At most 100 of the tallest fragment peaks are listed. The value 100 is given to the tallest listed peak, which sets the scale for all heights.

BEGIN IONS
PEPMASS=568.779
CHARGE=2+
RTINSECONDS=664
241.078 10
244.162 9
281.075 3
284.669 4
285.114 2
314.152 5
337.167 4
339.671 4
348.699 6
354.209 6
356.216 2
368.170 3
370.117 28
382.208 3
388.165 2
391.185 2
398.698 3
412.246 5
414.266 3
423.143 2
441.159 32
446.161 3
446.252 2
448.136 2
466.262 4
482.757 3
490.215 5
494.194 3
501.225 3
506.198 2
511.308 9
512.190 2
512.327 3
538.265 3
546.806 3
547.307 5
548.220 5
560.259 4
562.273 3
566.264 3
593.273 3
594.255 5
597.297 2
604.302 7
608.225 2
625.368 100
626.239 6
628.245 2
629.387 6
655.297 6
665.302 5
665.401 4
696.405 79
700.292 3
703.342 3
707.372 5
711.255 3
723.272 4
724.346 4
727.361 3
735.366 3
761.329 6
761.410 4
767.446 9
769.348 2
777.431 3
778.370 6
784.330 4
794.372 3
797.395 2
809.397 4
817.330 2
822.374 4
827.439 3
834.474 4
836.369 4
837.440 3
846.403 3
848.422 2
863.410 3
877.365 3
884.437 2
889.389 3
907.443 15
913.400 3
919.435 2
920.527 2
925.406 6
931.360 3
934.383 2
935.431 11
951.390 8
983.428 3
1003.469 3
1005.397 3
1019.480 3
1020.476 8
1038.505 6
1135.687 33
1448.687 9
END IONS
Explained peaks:
244.162  y2 +PK
414.266  y4 +VA
284.669  y6++ +GP
625.368  y7 +G
696.405  y8 +A
348.699  y8++
767.446  y9 +A
241.078  b2 +[Gln->pyro-Glu]-QE
370.117  b3 +E
441.159  b4 +A
512.190  b5 +A
626.239  b7 +GG
822.374  b9 +PV
423.143  b4-H2O
494.194  b5-H2O
608.225  b7-H2O
560.259  parent-NH3++
ID: [Gln->pyro-Glu]-QEEAAGGPVAPK
Match probability: 0.99
Elemental formula: C49H77N13O18
Intensity explained: 46%
Cleavages seen: 9 of 11
Neutral mass: 1135.543 Da

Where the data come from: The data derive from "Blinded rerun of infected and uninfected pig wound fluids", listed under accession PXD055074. The sample material stems from Sus scrofa domesticus. Wound fluid from dressings; 500 µg protein in 6 M urea/RapiGest, 30 kDa filtrate kept as peptidome, C18 spin column cleanup; Evosep One, 15 cm C18, 30 samples/day, timsTOF HT DDA-PASEF. Experimental condition: material: wound fluid from dressing; time: 24 hours post infection (day 1); extract: endogenous peptides (30 kDa filtrate). The digesting enzyme was trypsin. Tandem mass spectra were obtained on timsTOF HT.